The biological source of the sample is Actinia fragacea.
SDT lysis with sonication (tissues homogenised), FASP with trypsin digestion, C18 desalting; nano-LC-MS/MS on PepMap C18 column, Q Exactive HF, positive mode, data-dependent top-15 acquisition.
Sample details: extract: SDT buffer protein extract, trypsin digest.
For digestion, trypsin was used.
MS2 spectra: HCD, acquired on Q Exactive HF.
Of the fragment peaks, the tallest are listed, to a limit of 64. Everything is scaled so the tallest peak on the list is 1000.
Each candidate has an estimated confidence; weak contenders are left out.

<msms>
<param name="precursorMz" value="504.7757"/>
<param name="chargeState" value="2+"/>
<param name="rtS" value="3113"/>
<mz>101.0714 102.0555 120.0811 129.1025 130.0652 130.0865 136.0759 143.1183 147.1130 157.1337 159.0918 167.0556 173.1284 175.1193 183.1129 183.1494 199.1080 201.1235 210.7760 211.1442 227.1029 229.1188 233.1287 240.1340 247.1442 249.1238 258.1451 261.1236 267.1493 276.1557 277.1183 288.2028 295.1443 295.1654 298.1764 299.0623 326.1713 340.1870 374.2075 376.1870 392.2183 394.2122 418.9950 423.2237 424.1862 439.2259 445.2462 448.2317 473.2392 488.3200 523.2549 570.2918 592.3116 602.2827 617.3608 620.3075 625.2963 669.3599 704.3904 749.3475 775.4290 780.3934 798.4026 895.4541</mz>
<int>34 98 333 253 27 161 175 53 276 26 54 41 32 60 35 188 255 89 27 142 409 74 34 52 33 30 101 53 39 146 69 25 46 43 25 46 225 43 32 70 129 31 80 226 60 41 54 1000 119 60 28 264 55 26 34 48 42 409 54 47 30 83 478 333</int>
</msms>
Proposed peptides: {"LPEVFFEK": "near certain"}
Mods: none | Formula: C50H73N9O13 | Theoretical neutral mass: 1007.5328 Da | Mass error: +4.0 ppm | Explained intensity: 81% | Backbone bonds with an ion: 7 of 7
Labelled peaks: 448.2317 y7++, 798.4026 y6+, 227.1029 PE internal, 669.3599 y5+, 895.4541 y7+, 120.0811 immonium F, 147.1130 y1+, 570.2918 y4+, 199.1080 PE-CO internal, 129.1025 y1-H2O+, 423.2237 y3+, 326.1713 PEV internal, 183.1494 a2+, 130.0865 y1-NH3+, 276.1557 y2+, 211.1442 b2+, 473.2392 PEVF internal, 258.1451 y2-H2O+, 102.0555 immonium E, 201.1235 EV-CO internal, 780.3934 y6-H2O+, 229.1188 EV internal, 376.1870 EVF internal, 277.1183 FE internal, 424.1862 FFE internal, 620.3075 PEVFF internal, 749.3475 PEVFFE internal, 295.1443 FF internal, 340.1870 b3+, 439.2259 y7-H2O++, 267.1493 FF-CO internal, 247.1442 VF internal, 394.2122 VFF internal, 249.1238 FE-CO internal, 523.2549 EVFF internal